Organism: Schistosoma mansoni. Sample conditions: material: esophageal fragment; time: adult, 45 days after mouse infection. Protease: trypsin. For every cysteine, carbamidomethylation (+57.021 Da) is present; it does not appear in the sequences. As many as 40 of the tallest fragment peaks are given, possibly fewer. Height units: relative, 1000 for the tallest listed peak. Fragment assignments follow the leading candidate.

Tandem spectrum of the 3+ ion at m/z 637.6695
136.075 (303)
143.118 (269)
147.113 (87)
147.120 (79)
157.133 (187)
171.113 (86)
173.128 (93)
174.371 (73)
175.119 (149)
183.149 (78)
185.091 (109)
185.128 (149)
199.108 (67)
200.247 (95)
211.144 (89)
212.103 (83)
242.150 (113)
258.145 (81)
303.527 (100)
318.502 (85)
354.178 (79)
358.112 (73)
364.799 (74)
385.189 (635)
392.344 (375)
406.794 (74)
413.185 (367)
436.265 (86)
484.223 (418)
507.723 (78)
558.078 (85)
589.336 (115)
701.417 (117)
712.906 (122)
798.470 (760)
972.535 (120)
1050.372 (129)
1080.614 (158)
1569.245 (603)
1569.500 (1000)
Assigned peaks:
  147.113 y1
  701.417 y6
  798.470 y7
  413.185 b4
  484.223 b5
  258.145 y2-H2O
  385.189 a4
  242.150 int GIA
Matches:
  [-17.0265]-QMGIALATTNEPLAQLEK: 90%
Chemical formula: C83H139N21O28S; Backbone bonds with an ion: 5 of 17; Precursor neutral mass: 1909.987 Da